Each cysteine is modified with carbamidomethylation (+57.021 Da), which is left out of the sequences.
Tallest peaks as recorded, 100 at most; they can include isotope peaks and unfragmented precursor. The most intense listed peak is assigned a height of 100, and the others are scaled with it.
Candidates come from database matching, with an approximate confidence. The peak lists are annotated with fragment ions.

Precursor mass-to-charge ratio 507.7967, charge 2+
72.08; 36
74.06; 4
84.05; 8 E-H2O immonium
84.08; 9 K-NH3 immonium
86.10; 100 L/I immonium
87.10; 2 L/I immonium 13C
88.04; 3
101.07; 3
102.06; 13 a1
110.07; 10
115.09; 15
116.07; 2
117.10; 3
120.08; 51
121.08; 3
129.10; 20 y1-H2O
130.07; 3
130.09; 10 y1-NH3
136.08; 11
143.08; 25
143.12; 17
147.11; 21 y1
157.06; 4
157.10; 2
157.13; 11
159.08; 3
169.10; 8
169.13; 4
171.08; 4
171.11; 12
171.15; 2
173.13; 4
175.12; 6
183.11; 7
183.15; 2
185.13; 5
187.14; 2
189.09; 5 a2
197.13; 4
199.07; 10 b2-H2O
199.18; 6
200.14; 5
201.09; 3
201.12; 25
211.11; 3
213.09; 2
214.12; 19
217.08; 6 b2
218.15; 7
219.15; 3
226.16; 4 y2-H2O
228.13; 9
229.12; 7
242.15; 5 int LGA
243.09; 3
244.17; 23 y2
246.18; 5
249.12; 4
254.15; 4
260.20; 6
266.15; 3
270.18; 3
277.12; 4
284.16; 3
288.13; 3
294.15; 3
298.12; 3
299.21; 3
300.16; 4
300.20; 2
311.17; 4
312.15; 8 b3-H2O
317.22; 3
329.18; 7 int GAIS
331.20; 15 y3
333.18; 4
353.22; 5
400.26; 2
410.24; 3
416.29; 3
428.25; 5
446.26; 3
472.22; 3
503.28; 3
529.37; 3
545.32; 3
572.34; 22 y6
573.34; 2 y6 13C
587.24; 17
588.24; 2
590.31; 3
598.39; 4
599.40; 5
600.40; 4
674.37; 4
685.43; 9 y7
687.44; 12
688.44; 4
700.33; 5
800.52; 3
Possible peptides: {"ESLLGAISPK": "99%"}
Precursor error: +3.1 ppm
Cleavages seen: 6 of 9
Order taken from the database: E1-S2, G5-I7

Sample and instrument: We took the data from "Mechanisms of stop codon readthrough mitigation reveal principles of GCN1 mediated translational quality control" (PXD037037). Species in the dataset: Caenorhabditis elegans and Homo sapiens. For digestion, trypsin was used. Spectra were recorded on Q Exactive HF using HCD fragmentation.